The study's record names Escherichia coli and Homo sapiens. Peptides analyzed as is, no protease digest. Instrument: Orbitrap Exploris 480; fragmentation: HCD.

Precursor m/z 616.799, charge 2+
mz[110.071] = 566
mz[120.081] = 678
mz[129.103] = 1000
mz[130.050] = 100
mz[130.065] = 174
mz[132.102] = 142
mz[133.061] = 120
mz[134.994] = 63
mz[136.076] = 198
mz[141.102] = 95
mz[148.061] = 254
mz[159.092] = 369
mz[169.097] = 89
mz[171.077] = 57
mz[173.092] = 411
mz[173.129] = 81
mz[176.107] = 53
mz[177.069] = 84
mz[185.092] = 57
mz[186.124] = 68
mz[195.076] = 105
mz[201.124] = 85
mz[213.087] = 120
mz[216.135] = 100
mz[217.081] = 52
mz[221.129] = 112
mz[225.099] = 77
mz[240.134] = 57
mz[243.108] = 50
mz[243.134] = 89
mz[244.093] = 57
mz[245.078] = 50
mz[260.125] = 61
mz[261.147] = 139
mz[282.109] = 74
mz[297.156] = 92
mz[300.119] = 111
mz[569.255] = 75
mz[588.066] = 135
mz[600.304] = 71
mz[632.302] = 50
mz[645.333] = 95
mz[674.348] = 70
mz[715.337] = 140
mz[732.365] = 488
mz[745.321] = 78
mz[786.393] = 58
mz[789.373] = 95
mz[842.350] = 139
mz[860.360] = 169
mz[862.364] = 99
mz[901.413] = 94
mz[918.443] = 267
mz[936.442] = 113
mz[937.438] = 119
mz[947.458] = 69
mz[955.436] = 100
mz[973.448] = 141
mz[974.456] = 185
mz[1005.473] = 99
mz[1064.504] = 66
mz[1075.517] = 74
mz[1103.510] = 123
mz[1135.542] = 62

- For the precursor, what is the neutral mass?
  1231.583 Da; that is (m/z − 1.00728) times 2.

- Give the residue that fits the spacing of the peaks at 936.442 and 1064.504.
  The separation is 128.062, consistent with glutamine (Q) at residue mass 128.059.

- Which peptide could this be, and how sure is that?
    PAQFDADELRA (prob. 0.99)

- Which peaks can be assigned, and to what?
  - 120.08: Imm-F
- 918.44: y8-H2O+
- 937.44: y8+ iso1
- 936.44: y8+
- 141.10: a2+
- 789.37: y7+
- 297.16: b3+
- 169.10: b2+
- 745.32: b7+
- 674.35: y6+
- 1064.50: y9+
- 1135.54: y10+

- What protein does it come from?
  Annexin A1 (ANXA1, P04083, Homo sapiens), residues 115 to 125.

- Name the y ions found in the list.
  y6, y7, y8, y9 and y10.

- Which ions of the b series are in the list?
  b2, b3 and b7.